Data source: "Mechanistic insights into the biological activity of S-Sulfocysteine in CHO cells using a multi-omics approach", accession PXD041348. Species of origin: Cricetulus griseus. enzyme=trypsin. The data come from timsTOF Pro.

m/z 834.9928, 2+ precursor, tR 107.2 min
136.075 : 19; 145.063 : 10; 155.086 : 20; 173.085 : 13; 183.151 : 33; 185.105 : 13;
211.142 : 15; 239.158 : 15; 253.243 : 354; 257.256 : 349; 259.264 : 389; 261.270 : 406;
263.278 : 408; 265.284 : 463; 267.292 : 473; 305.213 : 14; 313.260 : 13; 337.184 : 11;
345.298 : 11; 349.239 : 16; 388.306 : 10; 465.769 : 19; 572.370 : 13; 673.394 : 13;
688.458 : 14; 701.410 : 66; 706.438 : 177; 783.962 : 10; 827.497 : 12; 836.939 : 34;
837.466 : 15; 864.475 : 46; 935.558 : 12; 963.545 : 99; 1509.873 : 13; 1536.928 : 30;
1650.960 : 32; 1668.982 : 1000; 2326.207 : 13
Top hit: [TMTpro]-GPLEYVPSAK[TMTpro]
Probability: 0.90
Not ruled out: nothing close
Molecular formula: C65[13C]14H127N13[15N]4O21; Order not fixed by the main ion series: G1-L3, P7-K10
Identified fragments: 136.075 = imm Y, 305.213 = whole tag, 572.370 = b3, 701.410 = b4, 706.438 = y4, 864.475 = b5, 963.545 = b6, 1668.982 = parent